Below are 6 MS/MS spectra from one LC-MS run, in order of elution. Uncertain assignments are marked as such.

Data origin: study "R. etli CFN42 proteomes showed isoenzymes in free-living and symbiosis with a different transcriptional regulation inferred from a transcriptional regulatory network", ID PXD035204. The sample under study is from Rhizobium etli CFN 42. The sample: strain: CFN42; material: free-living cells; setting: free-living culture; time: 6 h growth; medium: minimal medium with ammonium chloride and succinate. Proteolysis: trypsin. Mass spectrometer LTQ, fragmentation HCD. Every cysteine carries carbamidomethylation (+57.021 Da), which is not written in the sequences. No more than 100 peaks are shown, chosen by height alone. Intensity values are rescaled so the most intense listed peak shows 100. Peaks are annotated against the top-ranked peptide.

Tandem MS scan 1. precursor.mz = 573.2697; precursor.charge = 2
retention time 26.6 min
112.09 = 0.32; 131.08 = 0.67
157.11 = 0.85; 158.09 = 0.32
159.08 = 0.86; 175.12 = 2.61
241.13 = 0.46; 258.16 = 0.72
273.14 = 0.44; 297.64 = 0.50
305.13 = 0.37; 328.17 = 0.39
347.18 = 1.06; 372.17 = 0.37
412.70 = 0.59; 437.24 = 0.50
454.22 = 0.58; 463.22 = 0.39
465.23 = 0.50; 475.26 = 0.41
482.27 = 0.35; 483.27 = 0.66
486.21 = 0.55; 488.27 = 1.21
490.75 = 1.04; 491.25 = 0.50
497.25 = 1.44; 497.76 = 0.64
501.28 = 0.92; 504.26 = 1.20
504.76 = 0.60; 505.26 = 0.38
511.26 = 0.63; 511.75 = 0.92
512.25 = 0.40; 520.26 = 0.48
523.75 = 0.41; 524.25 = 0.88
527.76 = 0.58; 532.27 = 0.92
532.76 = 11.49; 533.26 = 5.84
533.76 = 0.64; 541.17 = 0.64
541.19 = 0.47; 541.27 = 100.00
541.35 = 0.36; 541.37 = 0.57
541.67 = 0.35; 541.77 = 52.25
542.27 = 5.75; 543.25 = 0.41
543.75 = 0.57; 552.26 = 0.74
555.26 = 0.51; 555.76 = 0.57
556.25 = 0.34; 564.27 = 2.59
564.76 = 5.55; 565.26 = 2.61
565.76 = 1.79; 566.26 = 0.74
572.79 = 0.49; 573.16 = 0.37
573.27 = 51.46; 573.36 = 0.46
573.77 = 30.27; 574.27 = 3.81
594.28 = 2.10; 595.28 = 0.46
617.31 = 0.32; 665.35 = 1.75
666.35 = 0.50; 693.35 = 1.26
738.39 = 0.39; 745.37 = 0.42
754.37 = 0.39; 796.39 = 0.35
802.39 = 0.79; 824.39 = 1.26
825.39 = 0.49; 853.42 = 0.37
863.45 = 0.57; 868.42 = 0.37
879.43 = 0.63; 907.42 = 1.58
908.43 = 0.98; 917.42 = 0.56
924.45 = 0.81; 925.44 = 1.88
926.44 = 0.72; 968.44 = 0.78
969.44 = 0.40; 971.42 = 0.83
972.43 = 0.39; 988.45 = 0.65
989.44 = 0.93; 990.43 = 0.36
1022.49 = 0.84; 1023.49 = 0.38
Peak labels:
112.09,immonium R-NH3
157.11,y1-H2O
158.09,y1-NH3
175.12,y1
258.16,y2-CH4SO
297.64,b5^2
305.13,y2-NH3
328.17,b3
347.18,b6^2
412.70,b7^2
437.24,a4
465.23,b4
486.21,b8^2
488.27,y4-CH4SO
541.27,precursor-CH4SO^2
552.26,y4
564.27,precursor-H2O^2
564.76,precursor-NH3^2
565.26,precursor-NH3^2+i
565.76,precursor-NH3^2+2i
566.26,precursor-NH3^2+3i
573.27,precursor^2
573.77,precursor^2+i
574.27,precursor^2+2i
594.28,b5
595.28,b5+i
617.31,y5-CH4SO
665.35,a6
666.35,a6+i
693.35,b6
754.37,y6-CH4SO
796.39,a7
824.39,b7
825.39,b7+i
868.42,y7-CH4SO
907.42,b8-CH4SO
908.43,b8-CH4SO+i
925.44,y8-CH4SO
926.44,y8-CH4SO+i
971.42,b8
972.43,b8+i
989.44,y8
990.43,y8+i
Best match: RGNHEVMM(+15.99)R
Assignment confidence: moderate
Close rivals: RGNHEVM(+15.99)MR, very low
Same sequence; the site is what is uncertain.
Source protein: Aconitate hydratase (acnA, Q2K397)
Residues: 713-721

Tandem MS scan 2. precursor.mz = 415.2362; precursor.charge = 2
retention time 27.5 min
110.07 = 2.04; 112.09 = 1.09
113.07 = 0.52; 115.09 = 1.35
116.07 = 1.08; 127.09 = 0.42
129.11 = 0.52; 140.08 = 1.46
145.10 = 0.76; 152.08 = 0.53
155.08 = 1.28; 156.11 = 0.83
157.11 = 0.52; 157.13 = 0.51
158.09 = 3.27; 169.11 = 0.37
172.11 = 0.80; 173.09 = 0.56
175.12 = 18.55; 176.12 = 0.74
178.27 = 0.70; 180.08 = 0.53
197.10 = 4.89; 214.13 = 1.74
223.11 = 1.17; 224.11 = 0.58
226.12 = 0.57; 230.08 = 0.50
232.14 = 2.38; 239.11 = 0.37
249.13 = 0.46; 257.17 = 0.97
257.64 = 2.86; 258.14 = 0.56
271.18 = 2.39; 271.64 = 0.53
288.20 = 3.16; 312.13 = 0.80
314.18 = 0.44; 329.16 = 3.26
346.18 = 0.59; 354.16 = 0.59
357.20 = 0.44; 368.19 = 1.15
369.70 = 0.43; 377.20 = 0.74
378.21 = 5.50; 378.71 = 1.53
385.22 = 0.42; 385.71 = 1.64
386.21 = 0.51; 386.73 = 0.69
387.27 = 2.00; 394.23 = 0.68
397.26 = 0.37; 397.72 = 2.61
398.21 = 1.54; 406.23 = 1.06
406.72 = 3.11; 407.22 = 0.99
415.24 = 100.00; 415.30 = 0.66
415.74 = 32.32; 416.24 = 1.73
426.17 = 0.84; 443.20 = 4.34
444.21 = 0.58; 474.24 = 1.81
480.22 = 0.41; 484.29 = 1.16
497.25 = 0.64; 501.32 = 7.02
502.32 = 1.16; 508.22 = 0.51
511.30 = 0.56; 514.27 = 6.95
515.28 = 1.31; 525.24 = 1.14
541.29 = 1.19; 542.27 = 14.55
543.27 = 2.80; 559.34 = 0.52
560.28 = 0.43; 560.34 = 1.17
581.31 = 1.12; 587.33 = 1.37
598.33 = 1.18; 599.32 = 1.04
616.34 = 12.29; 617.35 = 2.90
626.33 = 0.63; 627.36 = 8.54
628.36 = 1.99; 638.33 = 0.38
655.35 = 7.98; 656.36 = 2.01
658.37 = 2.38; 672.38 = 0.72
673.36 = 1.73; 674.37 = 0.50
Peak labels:
112.09,immonium R-NH3
157.11,y1-H2O
158.09,y1-NH3
175.12,y1
176.12,y1+i
197.10,b2-NH3
214.13,b2
230.08,internal DN
271.18,y2-NH3
271.64,b5^2
288.20,y2
312.13,b3-NH3
329.16,b3
378.21,y6-NH3^2
378.71,y6-NH3^2+i
386.73,y6^2
387.27,y3
406.23,precursor-H2O^2
406.72,precursor-NH3^2
407.22,precursor-NH3^2+i
415.24,precursor^2
415.74,precursor^2+i
416.24,precursor^2+2i
426.17,b4-NH3
443.20,b4
444.21,b4+i
484.29,y4-NH3
501.32,y4
502.32,y4+i
514.27,a5
515.28,a5+i
525.24,b5-NH3
542.27,b5
543.27,b5+i
598.33,y5-H2O
599.32,y5-NH3
616.34,y5
617.35,y5+i
627.36,a6
628.36,a6+i
638.33,b6-NH3
655.35,b6
656.36,b6+i
Best match: GRDNVIR
Assignment confidence: very high
Mods: none
Chemical formula: C33H60N14O11
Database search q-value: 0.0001
Source protein: Probable dioxygenase protein (RHE_CH00901, Q2KBS4)
Residues: 73-79

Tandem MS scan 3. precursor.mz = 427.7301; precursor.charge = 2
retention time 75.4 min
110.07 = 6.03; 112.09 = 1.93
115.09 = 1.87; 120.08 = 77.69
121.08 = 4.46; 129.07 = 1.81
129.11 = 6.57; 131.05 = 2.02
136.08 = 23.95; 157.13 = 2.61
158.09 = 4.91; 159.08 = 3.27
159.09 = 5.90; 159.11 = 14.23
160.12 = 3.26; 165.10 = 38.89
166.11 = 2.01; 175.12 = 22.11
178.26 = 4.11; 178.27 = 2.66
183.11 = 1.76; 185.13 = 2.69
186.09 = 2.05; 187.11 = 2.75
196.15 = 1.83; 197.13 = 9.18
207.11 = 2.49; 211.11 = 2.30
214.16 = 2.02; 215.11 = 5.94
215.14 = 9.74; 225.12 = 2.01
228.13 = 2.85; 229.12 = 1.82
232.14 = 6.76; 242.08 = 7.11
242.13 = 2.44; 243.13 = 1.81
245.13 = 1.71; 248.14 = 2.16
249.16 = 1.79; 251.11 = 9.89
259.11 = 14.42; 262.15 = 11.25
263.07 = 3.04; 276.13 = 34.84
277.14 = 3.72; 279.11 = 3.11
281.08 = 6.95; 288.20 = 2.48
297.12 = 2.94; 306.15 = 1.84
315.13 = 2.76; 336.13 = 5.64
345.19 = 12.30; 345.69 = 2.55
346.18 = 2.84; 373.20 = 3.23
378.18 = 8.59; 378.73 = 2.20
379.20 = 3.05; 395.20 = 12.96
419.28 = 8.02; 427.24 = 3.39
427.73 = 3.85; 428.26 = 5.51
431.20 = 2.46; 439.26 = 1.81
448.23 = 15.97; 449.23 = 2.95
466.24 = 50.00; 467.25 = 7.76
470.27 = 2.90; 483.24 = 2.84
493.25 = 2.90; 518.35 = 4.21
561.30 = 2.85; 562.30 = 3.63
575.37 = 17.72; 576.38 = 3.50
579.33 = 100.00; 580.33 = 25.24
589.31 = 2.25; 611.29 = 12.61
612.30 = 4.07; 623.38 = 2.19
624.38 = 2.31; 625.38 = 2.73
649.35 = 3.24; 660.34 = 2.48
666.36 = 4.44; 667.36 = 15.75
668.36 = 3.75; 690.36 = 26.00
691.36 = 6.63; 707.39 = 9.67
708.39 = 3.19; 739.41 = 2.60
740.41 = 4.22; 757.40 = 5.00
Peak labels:
112.09,immonium R-NH3
120.08,immonium F
121.08,immonium F+i
136.08,immonium Y
157.13,internal IA-CO
158.09,y1-NH3
175.12,y1
185.13,internal IA
215.11,y2-NH3
232.14,y2
248.14,a2
259.11,b2-NH3
276.13,b2
277.14,b2+i
378.18,y3-NH3
395.20,y3
427.73,precursor^2
448.23,y4-H2O
449.23,y4-H2O+i
466.24,y4
467.25,y4+i
562.30,y5-NH3
579.33,y5
580.33,y5+i
690.36,y6-NH3
691.36,y6-NH3+i
707.39,y6
708.39,y6+i
Best match: FQIAYGR
Assignment confidence: very high
Mods: none
Chemical formula: C40H59N11O10
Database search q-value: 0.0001
Source protein: Plasmid partitioning protein RepBa1 (repBa1, Q2K2R3)
Residues: 117-123

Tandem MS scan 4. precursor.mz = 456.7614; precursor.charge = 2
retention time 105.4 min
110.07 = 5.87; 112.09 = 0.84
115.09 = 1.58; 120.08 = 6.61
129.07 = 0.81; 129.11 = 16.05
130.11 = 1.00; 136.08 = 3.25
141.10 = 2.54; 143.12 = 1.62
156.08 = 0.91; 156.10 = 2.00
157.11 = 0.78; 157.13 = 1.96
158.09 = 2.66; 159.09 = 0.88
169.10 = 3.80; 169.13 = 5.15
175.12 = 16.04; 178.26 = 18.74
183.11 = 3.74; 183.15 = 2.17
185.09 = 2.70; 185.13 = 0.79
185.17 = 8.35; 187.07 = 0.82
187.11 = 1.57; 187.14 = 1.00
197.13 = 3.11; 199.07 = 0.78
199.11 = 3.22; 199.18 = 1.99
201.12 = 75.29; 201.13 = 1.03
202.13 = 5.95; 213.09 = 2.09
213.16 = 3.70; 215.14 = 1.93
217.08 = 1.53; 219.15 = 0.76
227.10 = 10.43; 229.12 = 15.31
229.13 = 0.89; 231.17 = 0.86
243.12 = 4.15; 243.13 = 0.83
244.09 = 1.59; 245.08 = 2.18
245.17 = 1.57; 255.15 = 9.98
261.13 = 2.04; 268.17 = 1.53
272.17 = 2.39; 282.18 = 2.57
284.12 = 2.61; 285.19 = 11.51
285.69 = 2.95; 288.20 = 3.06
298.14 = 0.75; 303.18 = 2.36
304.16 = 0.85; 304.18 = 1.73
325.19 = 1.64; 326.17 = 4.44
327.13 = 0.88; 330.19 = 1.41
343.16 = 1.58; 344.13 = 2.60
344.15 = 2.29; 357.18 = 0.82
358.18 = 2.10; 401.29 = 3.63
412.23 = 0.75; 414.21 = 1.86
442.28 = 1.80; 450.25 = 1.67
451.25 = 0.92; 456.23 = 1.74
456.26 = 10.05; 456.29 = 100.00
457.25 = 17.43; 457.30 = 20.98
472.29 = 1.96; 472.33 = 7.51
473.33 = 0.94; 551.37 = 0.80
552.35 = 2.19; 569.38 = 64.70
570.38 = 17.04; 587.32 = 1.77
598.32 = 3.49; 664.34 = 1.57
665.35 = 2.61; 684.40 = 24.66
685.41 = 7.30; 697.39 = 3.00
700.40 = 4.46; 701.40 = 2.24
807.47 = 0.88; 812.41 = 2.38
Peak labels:
112.09,immonium R-NH3
141.10,internal PA-CO
157.11,y1-H2O
157.13,internal AL-CO
158.09,y1-NH3
169.10,internal PA
175.12,y1
185.09,internal DP-CO
185.13,internal AL
201.12,a2
202.13,a2+i
213.09,internal DP
229.12,b2
282.18,internal PAL
284.12,internal DPA
285.19,y5^2
285.69,y5^2+i
288.20,y2
326.17,internal IDP
344.15,b3
401.29,y3
472.33,y4
473.33,y4+i
552.35,y5-NH3
569.38,y5
570.38,y5+i
684.40,y6
685.41,y6+i
Best match: DIDPALLR
Assignment confidence: very high
Mods: none
Chemical formula: C40H69N11O13
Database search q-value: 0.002
Source protein: Sulfite reductase, beta subunit (Hemoprotein) protein (cobG, Q2JZY8)
Residues: 225-232

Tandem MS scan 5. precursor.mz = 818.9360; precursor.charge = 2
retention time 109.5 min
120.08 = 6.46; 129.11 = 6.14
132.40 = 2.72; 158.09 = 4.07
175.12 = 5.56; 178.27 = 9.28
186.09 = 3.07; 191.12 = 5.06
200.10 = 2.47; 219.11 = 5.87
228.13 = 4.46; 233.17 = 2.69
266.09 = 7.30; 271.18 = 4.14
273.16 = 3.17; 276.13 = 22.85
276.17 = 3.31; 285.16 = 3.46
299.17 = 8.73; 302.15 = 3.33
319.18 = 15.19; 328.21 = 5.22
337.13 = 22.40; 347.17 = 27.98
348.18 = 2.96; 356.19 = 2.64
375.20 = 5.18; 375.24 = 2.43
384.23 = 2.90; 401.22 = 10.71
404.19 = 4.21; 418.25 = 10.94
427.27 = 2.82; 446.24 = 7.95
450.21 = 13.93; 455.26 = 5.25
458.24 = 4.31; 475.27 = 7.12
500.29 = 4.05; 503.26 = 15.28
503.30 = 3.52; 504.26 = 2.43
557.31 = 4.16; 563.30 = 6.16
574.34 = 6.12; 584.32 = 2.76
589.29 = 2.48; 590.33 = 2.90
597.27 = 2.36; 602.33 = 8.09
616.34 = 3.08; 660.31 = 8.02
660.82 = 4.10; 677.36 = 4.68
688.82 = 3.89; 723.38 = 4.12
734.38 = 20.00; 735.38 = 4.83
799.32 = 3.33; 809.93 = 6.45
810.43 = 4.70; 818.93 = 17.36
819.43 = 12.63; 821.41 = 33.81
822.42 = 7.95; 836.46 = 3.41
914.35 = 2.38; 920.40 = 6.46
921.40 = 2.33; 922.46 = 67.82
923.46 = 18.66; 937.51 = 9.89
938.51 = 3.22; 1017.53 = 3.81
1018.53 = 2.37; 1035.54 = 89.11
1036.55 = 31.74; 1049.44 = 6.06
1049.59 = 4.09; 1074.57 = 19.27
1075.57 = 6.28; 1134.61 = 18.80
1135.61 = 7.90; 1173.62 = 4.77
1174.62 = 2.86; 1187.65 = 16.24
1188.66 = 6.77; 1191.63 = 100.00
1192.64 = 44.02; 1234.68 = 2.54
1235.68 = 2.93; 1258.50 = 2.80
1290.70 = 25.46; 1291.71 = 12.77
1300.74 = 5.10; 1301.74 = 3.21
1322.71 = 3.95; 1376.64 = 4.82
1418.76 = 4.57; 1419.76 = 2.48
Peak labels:
120.08,immonium F
158.09,y1-NH3
175.12,y1
191.12,a2
200.10,internal AGA
219.11,b2
228.13,internal GAV
276.13,b3
276.17,y2
285.16,internal GAVG
299.17,internal AGAV
319.18,a4
347.17,b4
348.18,b4+i
375.24,y3
418.25,a5
446.24,b5
475.27,a6
503.26,b6
503.30,y5
504.26,b6+i
574.34,a7
584.32,b7-H2O
590.33,y6
602.33,b7
677.36,y7
734.38,y8
735.38,y8+i
809.93,precursor-H2O^2
810.43,precursor-H2O^2+i
818.93,precursor^2
819.43,precursor^2+i
821.41,y9
822.42,y9+i
922.46,y10
923.46,y10+i
1017.53,y11-H2O
1018.53,y11-H2O+i
1035.54,y11
1036.55,y11+i
1134.61,y12
1135.61,y12+i
1173.62,y13-H2O
1174.62,y13-H2O+i
1191.63,y13
1192.64,y13+i
1290.70,y14
1291.71,y14+i
1418.76,y16
1419.76,y16+i
Best match: FAGAVGVLTSGSSGAVTR
Assignment confidence: very high
Mods: none
Chemical formula: C70H117N21O24
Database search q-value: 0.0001
Source protein: Probable outer membrane protein (RHE_CH01812, Q2K981)
Residues: 369-386

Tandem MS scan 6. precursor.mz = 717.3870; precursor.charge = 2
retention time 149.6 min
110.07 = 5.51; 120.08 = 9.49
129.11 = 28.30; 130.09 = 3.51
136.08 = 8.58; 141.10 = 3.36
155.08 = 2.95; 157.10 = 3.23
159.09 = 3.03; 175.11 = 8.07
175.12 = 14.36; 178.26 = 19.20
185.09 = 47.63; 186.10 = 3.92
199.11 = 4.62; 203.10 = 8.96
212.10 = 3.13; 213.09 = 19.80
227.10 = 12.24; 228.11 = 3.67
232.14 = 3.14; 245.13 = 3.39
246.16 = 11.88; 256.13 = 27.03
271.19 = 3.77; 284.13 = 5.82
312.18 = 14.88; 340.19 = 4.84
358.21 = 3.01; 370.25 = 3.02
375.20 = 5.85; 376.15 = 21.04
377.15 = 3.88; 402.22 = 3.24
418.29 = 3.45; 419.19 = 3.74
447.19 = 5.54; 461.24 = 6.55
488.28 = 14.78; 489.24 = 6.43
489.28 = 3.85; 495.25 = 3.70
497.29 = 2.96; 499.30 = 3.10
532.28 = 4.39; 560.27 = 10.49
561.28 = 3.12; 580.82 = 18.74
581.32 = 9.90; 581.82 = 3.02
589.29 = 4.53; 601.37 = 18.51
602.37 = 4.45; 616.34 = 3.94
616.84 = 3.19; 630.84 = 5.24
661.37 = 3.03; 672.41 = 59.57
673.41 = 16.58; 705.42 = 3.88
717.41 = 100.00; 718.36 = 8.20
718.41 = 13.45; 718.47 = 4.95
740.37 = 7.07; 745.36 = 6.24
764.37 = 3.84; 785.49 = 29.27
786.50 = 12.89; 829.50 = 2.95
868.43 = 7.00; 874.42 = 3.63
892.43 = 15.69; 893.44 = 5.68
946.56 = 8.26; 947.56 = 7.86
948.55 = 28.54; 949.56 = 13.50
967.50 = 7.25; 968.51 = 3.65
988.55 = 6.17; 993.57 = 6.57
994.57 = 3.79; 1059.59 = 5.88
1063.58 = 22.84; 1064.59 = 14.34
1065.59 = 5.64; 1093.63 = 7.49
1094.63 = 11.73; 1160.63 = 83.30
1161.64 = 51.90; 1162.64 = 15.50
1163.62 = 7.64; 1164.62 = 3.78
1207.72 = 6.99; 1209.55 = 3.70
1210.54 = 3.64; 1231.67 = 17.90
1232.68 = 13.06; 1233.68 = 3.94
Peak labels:
136.08,immonium Y
175.11,a2
175.12,y1
185.09,b2-H2O
186.10,b2-H2O+i
203.10,b2
213.09,internal PD
246.16,y2
256.13,b3-H2O
284.13,internal APD
375.20,y3
376.15,internal PDY
377.15,internal PDY+i
447.19,internal APDY
488.28,y4
489.24,internal PDYI
489.28,y4+i
560.27,internal PDYIA
561.28,internal PDYIA+i
580.82,y10^2
581.32,y10^2+i
581.82,y10^2+2i
601.37,y5
602.37,y5+i
616.34,y11^2
616.84,y11^2+i
672.41,y6
673.41,y6+i
785.49,y7
786.50,y7+i
948.55,y8
949.56,y8+i
1063.58,y9
1064.59,y9+i
1065.59,y9+2i
1160.63,y10
1161.64,y10+i
1162.64,y10+2i
1231.67,y11
1232.68,y11+i
1233.68,y11+2i
Best match: TTAPDYIAILEAR
Assignment confidence: very high
Mods: none
Chemical formula: C64H104N16O21
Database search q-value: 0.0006
Source protein: Indoleacetamide hydrolase (RHE_PE00322, Q2K0W3)
Residues: 341-353